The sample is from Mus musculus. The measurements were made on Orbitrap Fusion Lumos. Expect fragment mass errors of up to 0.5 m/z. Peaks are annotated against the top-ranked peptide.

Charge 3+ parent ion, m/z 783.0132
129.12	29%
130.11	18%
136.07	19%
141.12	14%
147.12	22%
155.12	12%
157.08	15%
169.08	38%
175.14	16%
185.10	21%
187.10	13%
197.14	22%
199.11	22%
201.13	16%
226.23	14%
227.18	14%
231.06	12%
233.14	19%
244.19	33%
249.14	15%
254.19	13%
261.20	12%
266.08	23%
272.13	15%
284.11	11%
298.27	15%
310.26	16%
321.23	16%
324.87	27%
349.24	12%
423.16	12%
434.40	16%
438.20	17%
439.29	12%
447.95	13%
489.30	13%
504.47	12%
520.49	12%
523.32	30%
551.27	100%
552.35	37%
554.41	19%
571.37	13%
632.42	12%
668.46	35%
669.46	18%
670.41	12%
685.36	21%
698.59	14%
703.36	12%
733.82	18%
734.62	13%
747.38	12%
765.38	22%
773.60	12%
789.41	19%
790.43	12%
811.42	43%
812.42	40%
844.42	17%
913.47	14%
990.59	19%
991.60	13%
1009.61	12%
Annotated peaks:
147.12: y1+ +K
321.23: y3+ +SS
434.40: y4+ +L
571.37: y5+ +H
668.46: y6+ +P
266.08: b2+ +HQ
438.20: b4+ +DG
551.27: b5+ +L
324.87: b6++ +P
811.42: b7+ +Y
520.49: b9++ +ID
129.12: y1-H2O+
249.14: b2-NH3+
523.32: a5+
136.07: Y immonium
552.35: b5+ isotope
669.46: y6+ isotope
Sequence: HQDGLPYIDDSPSSS[Phospho]PHLSSK
Probability correct: 0.70
Alternative assignments: HQDGLPYIDDSPSS[Phospho]SPHLSSK (0.15); HQDGLPYIDDSPS[Phospho]SSPHLSSK (0.10)
Too few site-determining ions to place the modification firmly.
From protein: Breakpoint cluster region protein (Bcr, Q6PAJ1)